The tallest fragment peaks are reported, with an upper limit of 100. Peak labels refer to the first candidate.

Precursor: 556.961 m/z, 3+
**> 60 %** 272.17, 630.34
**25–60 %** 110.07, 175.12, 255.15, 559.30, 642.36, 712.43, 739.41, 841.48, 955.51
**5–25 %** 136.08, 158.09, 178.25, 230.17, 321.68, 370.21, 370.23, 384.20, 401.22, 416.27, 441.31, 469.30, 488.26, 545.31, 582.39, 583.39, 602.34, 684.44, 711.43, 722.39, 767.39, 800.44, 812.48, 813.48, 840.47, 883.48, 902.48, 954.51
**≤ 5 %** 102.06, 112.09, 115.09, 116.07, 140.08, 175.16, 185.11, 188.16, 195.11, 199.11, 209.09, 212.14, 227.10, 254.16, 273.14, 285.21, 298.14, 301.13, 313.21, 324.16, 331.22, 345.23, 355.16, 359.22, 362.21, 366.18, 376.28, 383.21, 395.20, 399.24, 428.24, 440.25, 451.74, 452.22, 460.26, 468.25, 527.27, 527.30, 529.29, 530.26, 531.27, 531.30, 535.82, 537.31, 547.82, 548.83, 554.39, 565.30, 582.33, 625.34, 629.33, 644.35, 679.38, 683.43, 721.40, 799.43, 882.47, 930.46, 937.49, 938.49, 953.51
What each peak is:
175.12,y1 +R
345.23,y3 +GI
416.27,y4 +A
545.31,y5 +E
642.36,y6 +P
321.68,y6 2+
739.41,y7 +P
370.21,y7 2+
902.48,y8 +Y
359.22,b1 +[+229.1629]-E
488.26,b2 +E
559.30,b3 +A
630.34,b4 +A
767.39,b5 +H
384.20,b5 2+
930.46,b6 +Y
158.09,y1-NH3
399.24,y4-NH3
527.30,y5-H2O
625.34,y6-NH3
721.40,y7-H2O
722.39,y7-NH3
331.22,a1
460.26,a2
531.30,a3
602.34,a4
195.11,PP internal
199.11,PE-CO internal
209.09,PE-H2O internal
227.10,PE internal
273.14,HY-CO internal
298.14,PEA internal
301.13,HY internal
324.16,PPE internal
355.16,PEAG internal
395.20,PPEA internal
452.22,PPEAG internal
468.25,PEAGI internal
565.30,PPEAGI internal
102.06,immonium E
110.07,immonium H
112.09,immonium R-NH3
136.08,immonium Y
230.17,whole tag
Proposed sequence: [+229.1629]-EEAAHYPPEAGIR
ID confidence: 99%
Modified residues: a TMT 6/10/11-plex tag on the N-terminus
Molecular formula: C71[13C]4H114N19[15N]O23
Share of listed intensity explained: 50%
Cleavages seen: 11 of 12
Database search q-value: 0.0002
Protein's organism: Desulfitobacterium hafniense
Order taken from the database: G11-I12

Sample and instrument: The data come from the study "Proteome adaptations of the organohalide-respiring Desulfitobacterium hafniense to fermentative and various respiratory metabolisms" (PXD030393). Organism of origin: Desulfitobacterium hafniense DCB-2. Protease used: trypsin. Fragmentation: HCD; instrument: Orbitrap Fusion Lumos.